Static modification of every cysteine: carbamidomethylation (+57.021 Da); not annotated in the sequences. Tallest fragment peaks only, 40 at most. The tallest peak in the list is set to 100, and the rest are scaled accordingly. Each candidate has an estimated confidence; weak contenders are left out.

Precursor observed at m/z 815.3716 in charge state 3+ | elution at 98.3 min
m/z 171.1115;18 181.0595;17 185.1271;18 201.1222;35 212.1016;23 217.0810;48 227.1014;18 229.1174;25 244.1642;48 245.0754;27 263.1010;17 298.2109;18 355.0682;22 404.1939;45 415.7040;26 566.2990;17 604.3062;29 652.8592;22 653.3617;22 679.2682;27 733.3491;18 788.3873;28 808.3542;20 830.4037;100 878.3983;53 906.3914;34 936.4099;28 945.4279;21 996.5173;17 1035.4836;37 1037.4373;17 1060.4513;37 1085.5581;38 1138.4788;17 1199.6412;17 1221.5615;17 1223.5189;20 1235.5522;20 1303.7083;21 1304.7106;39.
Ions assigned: 244.16 [y2 +PK] | 404.19 [y3 +C] | 604.31 [y5 +SI] | 733.35 [y6 +E] | 830.40 [y7 +P] | 415.70 [y7 2+] | 945.43 [y8 +D] | 1060.45 [y9 +D] | 1223.52 [y10 +Y] | 245.08 [b2 +DE] | 808.35 [b7] | 936.41 [b8 +Q] | 1035.48 [b9 +V] | 1221.56 [b10 +W] | 217.08 [a2] | 201.12 [int(SI)] | 227.10 [int(PE)]
Best candidate: DEQGQIHQVWYDDPESICPK
How sure: 90%
PTMs: only the fixed ones | Chemical formula: C106H154N28O37S | Precursor error: +7.3 ppm | Intensity explained: 51% | Cleavages seen: 12 of 19 | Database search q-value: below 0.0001 | Protein match: Di-N-acetylchitobiase (CTBS, A0A671YW26) | Measured neutral mass: 2443.093 Da

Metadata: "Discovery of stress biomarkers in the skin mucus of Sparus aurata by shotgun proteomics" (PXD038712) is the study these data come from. The sample under study is from Sparus aurata. Recorded for this sample: material: skin mucus; treatment: hypoxia. Proteins were cut into peptides with trypsin. Instrument of acquisition: Q Exactive.